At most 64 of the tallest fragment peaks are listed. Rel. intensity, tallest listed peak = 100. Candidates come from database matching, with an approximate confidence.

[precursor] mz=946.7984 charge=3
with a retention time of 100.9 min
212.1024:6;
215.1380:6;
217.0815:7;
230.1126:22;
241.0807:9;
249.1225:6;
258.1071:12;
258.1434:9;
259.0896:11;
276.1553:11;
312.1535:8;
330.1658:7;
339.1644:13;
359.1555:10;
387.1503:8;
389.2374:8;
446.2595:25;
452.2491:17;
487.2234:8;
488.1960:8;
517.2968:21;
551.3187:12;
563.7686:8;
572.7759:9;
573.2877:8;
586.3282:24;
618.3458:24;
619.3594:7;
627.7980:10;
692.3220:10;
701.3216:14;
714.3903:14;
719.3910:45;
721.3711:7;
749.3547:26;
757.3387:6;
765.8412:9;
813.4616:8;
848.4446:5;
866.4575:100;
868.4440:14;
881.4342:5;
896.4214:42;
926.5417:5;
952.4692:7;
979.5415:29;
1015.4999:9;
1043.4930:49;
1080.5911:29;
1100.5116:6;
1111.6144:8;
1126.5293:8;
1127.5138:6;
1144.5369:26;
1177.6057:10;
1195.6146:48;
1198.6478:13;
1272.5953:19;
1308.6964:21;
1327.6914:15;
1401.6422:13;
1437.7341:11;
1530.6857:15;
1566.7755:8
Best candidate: GDGTRVYFFTQEELDTLFTTAGLEK
Estimated probability: 99%
PTMs: none
Elemental formula: C128H192N30O43
Mass error: -0.9 ppm
Intensity explained: 81%
Cleavages seen: 18 of 24
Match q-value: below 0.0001
Neutral mass: 2837.373 Da
Residues whose order the peaks leave open: G1-R5, V6-Y7, E24-K25
Peaks accounted for: 212.10 [internal-TQ-H2O], 215.14 [internal-TL], 217.08 [internal-DT], 230.11 [internal-TQ], 241.08 [internal-EE-H2O], 249.12 [internal-FT], 258.11 [internal-QE], 258.14 [y2-H2O], 259.09 [internal-EE], 276.16 [y2], 312.15 [internal-LDT-H2O], 330.17 [internal-LDT], 359.16 [internal-TQE], 387.15 [internal-QEE], 389.24 [y3], 446.26 [y4], 487.22 [b5], 488.20 [internal-TQEE], 517.30 [y5], 563.77 [b10-H2O^2], 572.78 [b10^2], 618.35 [y6], 627.80 [b11-H2O^2], 692.32 [b12-H2O^2], 701.32 [b12^2], 719.39 [y7], 749.35 [b7], 765.84 [b13^2], 848.44 [y8-H2O], 866.46 [y8], 896.42 [b8], 979.54 [y9], 1015.50 [a9], 1043.49 [b9], 1080.59 [y10], 1126.53 [b10-H2O], 1127.51 [b10-NH3], 1144.54 [b10], 1177.61 [y11-H2O], 1195.61 [y11], 1272.60 [b11], 1308.70 [y12], 1401.64 [b12], 1437.73 [y13], 1530.69 [b13], 1566.78 [y14]

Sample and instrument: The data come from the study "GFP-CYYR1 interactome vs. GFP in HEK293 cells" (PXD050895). The biological material was derived from Homo sapiens. Recorded for this sample: strain: HEK293; material: cell lysate; extract: GFP-Trap affinity pull-down. Digested with trypsin. Acquisition details: instrument Q Exactive HF-X, fragmentation HCD.